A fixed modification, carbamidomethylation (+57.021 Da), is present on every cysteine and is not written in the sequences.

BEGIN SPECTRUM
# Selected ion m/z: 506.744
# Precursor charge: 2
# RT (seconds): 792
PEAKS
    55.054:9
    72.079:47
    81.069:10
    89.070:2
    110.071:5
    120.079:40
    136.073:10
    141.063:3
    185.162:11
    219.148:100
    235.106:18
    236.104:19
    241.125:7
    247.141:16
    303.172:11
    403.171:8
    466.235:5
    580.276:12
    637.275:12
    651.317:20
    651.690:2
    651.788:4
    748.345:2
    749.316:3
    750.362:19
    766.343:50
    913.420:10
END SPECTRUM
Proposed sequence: VFDANYQR (99%)
Mods: none | Formula: C45H65N13O14 | Calculated mass: 1011.4774 Da | Explained intensity: 71% | Bond coverage: 6 of 7 | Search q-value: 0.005 | Observed mass: 1011.473 Da | Cleavage: one end was not made by the enzyme
Peak identities:
Imm-V 72.079
Imm-F 120.079
Imm-Y 136.073
a2 219.148
b2 247.141
y2 303.172
y3 466.235
y4 580.276
y5 651.317
y6-H2O 748.345
y6-NH3 749.316
y6 766.343
y7 913.420

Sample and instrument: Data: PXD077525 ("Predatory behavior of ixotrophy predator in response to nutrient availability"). Taxon: Saprospira sp. CCB-QB6. Sample details: strain: CCB-QB6; material: culture supernatant (secreted proteins); medium: low-nutrient; time: 9 h. The peptides come from proteins digested with trypsin. The fragmentation method was CID, and the measurements were made on 6550 iFunnel Q-TOF LC/MS.